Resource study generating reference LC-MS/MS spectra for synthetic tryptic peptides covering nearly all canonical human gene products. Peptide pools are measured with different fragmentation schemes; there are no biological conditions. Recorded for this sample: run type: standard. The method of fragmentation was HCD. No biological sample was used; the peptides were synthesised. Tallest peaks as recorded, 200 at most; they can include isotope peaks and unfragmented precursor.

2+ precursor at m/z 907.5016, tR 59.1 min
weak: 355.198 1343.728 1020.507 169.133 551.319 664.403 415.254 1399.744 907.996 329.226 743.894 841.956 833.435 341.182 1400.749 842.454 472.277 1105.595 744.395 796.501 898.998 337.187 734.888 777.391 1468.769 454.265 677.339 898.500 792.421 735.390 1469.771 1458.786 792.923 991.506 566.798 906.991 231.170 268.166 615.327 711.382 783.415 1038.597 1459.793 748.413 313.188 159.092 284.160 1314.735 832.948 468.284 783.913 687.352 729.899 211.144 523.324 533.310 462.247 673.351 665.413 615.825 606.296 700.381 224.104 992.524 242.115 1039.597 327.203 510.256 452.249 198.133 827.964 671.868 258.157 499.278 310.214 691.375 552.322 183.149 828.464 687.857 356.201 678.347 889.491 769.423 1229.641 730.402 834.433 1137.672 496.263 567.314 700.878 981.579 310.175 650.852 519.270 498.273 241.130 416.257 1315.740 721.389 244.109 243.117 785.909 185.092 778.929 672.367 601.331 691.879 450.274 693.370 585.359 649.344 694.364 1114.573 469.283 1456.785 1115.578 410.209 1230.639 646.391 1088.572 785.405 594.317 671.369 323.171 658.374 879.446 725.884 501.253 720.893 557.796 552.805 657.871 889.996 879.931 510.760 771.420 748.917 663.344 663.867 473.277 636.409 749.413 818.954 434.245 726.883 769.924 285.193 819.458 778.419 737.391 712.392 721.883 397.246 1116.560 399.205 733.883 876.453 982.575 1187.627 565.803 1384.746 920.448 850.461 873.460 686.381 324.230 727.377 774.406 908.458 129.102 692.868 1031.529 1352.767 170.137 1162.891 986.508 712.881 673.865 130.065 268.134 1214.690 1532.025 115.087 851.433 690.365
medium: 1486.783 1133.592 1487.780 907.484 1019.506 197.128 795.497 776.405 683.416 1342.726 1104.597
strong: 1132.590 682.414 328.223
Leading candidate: TRGFGSAVGWLPLGSPVL
Confidence: 0.99
Also possible: none close
Elemental formula: C85H132N22O22
Monoisotopic mass: 1812.9887 Da
Error: -0.0 ppm
Cleavages seen: 15 of 17
Residues the ladder does not order: T1-R2, G3-F4
Peak labels: 159.092 [imm(W)]; 169.133 [PV-CO internal]; 170.137 [PV-CO internal M+1]; 183.149 [LP-CO internal]; 185.092 [SP internal]; 197.128 [PV internal]; 198.133 [PV internal M+1]; 211.144 [LP internal]; 224.104 [GSP-H2O internal]; 231.170 [y2]; 241.130 [b2-NH3]; 242.115 [GSP internal]; 244.109 [GW internal]; 258.157 [b2]; 268.166 [PLG internal]; 284.160 [SPV internal]; 310.214 [y3-H2O]; 324.230 [LPL internal]; 328.223 [y3]; 329.226 [y3 M+1]; 341.182 [GSPV internal]; 355.198 [PLGS internal]; 356.201 [PLGS internal M+1]; 397.246 [y4-H2O]; 415.254 [y4]; 416.257 [y4 M+1]; 452.249 [PLGSP internal]; 454.265 [y5-H2O]; 462.247 [b4]; 472.277 [y5]; 473.277 [y5 M+1]; 501.253 [b5-H2O]; 510.256 [b10²⁺]; 510.760 [b10²⁺ M+1]; 519.270 [b5]; 551.319 [PLGSPV internal]; 552.322 [PLGSPV internal M+1]; 557.796 [b11-H2O²⁺]; 566.798 [b11²⁺]; 585.359 [y6]; 606.296 [b6]; 615.327 [b12²⁺]; 615.825 [b12²⁺ M+1]; 649.344 [a7]; 664.403 [y7-H2O]; 671.868 [b13²⁺]; 672.367 [b13²⁺ M+1]; 677.339 [b7]; 678.347 [b7 M+1]; 682.414 [y7]; 683.416 [y7 M+1]; 691.375 [b14-H2O²⁺]; 691.879 [b14-H2O²⁺ M+1]; 700.381 [b14²⁺]; 700.878 [b14²⁺ M+1]; 734.888 [b15-H2O²⁺]; 735.390 [b15-H2O²⁺ M+1]; 743.894 [b15²⁺]; 744.395 [b15²⁺ M+1]; 748.413 [a8]; 749.413 [a8 M+1]; 776.405 [b8]; 783.415 [b16-H2O²⁺]; 783.913 [b16-H2O²⁺ M+1]; 792.421 [b16²⁺]; 792.923 [b16²⁺ M+1]; 795.497 [y8]; 796.501 [y8 M+1]; 832.948 [b17-H2O²⁺]; 833.435 [b9]; 834.433 [b9 M+1]; 841.956 [b17²⁺]; 842.454 [b17²⁺ M+1]; 898.500 [prec-H2O²⁺]; 898.998 [prec-H2O²⁺ M+1]; 981.579 [y9]; 982.575 [y9 M+1]; 991.506 [a10]; 1019.506 [b10]; 1020.507 [b10 M+1]; 1038.597 [y10]; 1039.597 [y10 M+1]; 1104.597 [a11]; 1105.595 [a11 M+1]; 1114.573 [b11-H2O]; 1115.578 [b11-H2O M+1]; 1132.590 [b11]; 1133.592 [b11 M+1]; 1137.672 [y11]; 1229.641 [b12]; 1230.639 [b12 M+1]; 1314.735 [a13]; 1315.740 [a13 M+1]; 1342.726 [b13]; 1343.728 [b13 M+1]; 1352.767 [y14]; 1399.744 [b14]; 1400.749 [b14 M+1]; 1458.786 [a15]; 1459.793 [a15 M+1]; 1468.769 [b15-H2O]; 1469.771 [b15-H2O M+1]; 1486.783 [b15]; 1487.780 [b15 M+1]